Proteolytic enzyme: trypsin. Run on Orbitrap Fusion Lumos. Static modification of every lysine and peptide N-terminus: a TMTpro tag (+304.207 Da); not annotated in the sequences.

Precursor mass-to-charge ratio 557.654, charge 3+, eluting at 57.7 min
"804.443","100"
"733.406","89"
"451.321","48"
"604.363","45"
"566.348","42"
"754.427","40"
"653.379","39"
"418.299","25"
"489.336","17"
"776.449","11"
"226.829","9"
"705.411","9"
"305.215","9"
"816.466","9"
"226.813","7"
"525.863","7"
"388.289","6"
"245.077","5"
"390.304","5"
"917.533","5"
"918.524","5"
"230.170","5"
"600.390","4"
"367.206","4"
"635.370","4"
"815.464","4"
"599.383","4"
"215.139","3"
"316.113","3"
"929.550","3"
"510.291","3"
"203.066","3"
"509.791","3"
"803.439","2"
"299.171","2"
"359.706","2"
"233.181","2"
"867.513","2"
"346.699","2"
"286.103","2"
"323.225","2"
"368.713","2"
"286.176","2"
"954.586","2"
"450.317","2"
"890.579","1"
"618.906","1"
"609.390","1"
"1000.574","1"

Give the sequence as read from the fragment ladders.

The precursor sits at m/z 557.654 with charge 3+, so the neutral mass is 1669.940 Da.

Reading the y ions from the C-terminus, with water plus a proton (19.018) as the start:
y1 451.321: +432.303 = K(+304.21)
y2 566.348: +115.027 = D
y3 653.379: +87.031 = S
y4 754.427: +101.048 = T
y5 867.513: +113.086 = L/I
Gap between the last y ion and the whole peptide (MH+): 803.43 = residues left unassigned

b series, reading in from the N-terminus, initial value a proton (1.007):
b1 418.299: +417.292 = L/I with the terminal +304.21
b2 489.336: +71.037 = A
b3 604.363: +115.027 = D
b4 733.406: +129.043 = E
b5 804.443: +71.037 = A
b6 917.533: +113.090 = L/I

Peptide: IADEAITSDK | calculated mass: 1669.938 Da. Telling L from I takes more than these masses.

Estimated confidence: 0.99
Ions assigned: 203.07 [int SD]; 215.14 [int IT]; 245.08 [int DE]; 286.18 [int AIT]; 305.22 [intact tag]; 316.11 [int ADE]; 368.71 [y4-H2O++]; 390.30 [a1]; 418.30 [b1]; 451.32 [y1]; 489.34 [b2]; 566.35 [y2]; 604.36 [b3]; 635.37 [y3-H2O]; 653.38 [y3]; 705.41 [a4]; 733.41 [b4]; 754.43 [y4]; 776.45 [a5]; 804.44 [b5]; 867.51 [y5]; 917.53 [b6]; 1000.57 [b7-H2O]